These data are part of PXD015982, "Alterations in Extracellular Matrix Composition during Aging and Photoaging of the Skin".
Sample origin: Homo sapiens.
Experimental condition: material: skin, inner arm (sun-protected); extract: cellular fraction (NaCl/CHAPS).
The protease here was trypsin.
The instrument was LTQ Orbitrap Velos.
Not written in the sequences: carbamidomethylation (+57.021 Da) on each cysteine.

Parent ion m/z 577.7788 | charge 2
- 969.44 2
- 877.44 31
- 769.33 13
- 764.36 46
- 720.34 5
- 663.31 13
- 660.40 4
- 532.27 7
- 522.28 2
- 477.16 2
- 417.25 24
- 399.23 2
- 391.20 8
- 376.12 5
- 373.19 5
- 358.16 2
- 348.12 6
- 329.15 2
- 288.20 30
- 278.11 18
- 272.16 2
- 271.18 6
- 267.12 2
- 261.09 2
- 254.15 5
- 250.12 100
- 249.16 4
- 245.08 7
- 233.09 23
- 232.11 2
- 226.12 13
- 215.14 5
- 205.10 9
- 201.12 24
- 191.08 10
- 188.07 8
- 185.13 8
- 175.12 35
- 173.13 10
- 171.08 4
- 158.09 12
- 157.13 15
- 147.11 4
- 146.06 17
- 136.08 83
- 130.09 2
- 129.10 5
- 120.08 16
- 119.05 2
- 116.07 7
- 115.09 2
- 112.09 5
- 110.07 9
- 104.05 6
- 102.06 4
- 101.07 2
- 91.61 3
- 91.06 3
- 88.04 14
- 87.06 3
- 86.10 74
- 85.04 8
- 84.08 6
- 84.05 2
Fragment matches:
| m/z | ion |
|---|---|
| 175.12 | y1 +R |
| 288.20 | y2 +L |
| 417.25 | y3 +E |
| 532.27 | y4 +D |
| 663.31 | y5 +M |
| 764.36 | y6 +T |
| 877.44 | y7 +I |
| 278.11 | b2 +NY |
| 391.20 | b3 +I |
| 158.09 | y1-NH3 |
| 271.18 | y2-NH3 |
| 399.23 | y3-H2O |
| 261.09 | b2-NH3 |
| 373.19 | b3-H2O |
| 87.06 | a1 |
| 250.12 | a2 |
| 215.14 | int(IT) |
| 245.08 | int(DE) |
| 348.12 | int(TMD) |
| 358.16 | int(DEL) |
| 376.12 | int(MDE) |
| 477.16 | int(TMDE) |
| 84.05 | Imm-E-H2O |
| 86.10 | Imm-L/I |
| 88.04 | Imm-D |
| 102.06 | Imm-E |
| 104.05 | Imm-M |
| 112.09 | Imm-R-NH3 |
| 136.08 | Imm-Y |
First choice: NYITMDELR, very strong, 99%
PTMs: none
Elemental formula: C49H79N13O17S
Theoretical neutral mass: 1153.5438 Da
Bonds covered: 7 of 8
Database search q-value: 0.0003
Organism: Homo sapiens
Measured neutral mass: 1153.543 Da